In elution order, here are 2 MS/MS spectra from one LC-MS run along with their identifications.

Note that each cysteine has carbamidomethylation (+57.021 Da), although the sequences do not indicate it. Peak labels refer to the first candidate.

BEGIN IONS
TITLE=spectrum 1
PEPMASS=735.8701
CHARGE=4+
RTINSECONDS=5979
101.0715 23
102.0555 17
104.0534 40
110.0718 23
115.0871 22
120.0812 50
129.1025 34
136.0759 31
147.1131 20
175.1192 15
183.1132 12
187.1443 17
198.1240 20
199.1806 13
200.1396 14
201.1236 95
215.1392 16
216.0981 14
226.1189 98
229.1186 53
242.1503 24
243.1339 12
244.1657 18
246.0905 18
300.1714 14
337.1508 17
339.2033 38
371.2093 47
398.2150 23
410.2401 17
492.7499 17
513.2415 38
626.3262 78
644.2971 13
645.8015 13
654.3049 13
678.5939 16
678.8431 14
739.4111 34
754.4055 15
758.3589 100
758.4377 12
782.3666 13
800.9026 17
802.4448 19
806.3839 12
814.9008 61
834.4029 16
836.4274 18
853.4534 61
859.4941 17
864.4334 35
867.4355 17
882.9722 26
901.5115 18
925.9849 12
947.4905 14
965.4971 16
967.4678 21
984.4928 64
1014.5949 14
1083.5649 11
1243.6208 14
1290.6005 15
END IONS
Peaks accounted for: 758.36 is b14 2+, 226.12 is int PQ, 201.12 is a2, 626.33 is y5, 984.49 is y8, 853.45 is y7, 814.90 is b15 2+, 229.12 is b2, 104.05 is Imm-M, 513.24 is y4, 339.20 is int PQL, 739.41 is y6, 129.10 is y1-H2O, 242.15 is int QL, 398.22 is y3, 110.07 is Imm-H, 101.07 is Imm-Q, 967.47 is y8-NH3, 147.11 is y1, 198.12 is int PQ-CO, 836.43 is y7-NH3, 246.09 is int MN, 492.75 is y8 2+, 102.06 is Imm-E, 867.44 is y15 2+, 410.24 is int PQLA, 965.50 is y17 2+, 678.59 is y24 4+, 678.84 is y24 4+ isotope, 1243.62 is y22 2+, 806.38 is b15-NH3 2+, 1083.56 is y9
Peptide matches: {"VEPQLAEDQPVHGDIDLVMNLIDNHK as its M+1 isotope": "90%"}
Source protein: Dystonin (DST, Q03001)
Organism: Homo sapiens

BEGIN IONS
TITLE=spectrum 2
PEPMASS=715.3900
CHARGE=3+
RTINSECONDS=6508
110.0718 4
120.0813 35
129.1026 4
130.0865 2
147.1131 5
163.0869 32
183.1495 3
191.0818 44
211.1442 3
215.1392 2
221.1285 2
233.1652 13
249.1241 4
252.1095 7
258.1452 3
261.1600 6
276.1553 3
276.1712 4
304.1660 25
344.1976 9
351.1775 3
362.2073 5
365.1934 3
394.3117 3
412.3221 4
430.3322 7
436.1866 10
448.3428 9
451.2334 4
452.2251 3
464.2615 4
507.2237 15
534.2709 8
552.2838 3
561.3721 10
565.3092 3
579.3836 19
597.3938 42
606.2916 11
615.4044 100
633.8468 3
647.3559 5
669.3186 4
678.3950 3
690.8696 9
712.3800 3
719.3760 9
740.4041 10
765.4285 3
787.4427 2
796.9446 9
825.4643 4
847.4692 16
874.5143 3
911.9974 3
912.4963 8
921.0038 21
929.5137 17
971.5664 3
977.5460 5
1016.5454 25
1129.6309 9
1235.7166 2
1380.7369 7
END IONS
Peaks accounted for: 191.08 is b1, 120.08 is Imm-F, 163.09 is a1, 1016.55 is y9, 304.17 is b2, 921.00 is y17 2+, 929.51 is y8, 847.47 is y16 2+, 507.22 is y4, 233.17 is int IF-CO, 606.29 is y5, 740.40 is y14 2+, 436.19 is y3, 796.94 is y15 2+, 1129.63 is y10, 344.20 is int IFT-H2O, 719.38 is y6, 690.87 is y13 2+, 534.27 is b4-H2O, 1380.74 is y13, 252.11 is int GGH, 261.16 is int IF, 362.21 is int IFT, 147.11 is y1, 647.36 is b5-H2O, 977.55 is y18 2+, 129.10 is y1-H2O, 451.23 is b3, 276.17 is a2, 249.12 is int FT, 110.07 is Imm-H, 365.19 is int GGHI, 552.28 is b4, 211.14 is int PL, 351.18 is int VGGH, 912.00 is y17-H2O 2+, 258.15 is y2-H2O, 276.16 is y2, 633.85 is y11 2+, 183.15 is int PL-CO, 221.13 is int FT-CO, 215.14 is int TL, 130.09 is y1-NH3
Peptide matches: {"[+43.0058]-FIFTLVGGHISPLLVACEK": "99%"}
Source protein: 2-hydroxyacyl-CoA lyase 2 (ILVBL, A1L0T0)
Organism: Homo sapiens

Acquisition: Source species: Homo sapiens. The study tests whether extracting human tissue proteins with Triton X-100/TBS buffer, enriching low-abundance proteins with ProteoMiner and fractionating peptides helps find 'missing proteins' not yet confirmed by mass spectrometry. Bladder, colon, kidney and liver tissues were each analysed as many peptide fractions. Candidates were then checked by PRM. Experimental condition: material: bladder tissue; method: LC-MS/MS, Q Exactive HF. For digestion, trypsin was used. Ions fragmented via HCD.